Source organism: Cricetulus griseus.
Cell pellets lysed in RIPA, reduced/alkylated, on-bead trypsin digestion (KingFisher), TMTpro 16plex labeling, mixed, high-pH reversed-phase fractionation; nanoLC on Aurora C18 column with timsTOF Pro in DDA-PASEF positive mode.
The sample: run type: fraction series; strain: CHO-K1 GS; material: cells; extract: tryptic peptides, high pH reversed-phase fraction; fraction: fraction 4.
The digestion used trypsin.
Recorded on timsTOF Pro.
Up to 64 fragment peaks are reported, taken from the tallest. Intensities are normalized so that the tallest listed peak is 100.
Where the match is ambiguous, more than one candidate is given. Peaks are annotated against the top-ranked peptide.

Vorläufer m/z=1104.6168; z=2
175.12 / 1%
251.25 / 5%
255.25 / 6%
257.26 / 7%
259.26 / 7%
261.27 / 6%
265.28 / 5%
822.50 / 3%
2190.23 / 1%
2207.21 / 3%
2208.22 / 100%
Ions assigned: [(2208.22, "p+"), (822.50, "b5+"), (175.12, "y1+")]
Peptide: [TMTpro]-AGYIIPLQGPSLTTTESR
Match confidence: 60%
Lower-ranked matches: something unlisted (40%)
Measured neutral mass: 2207.219 Da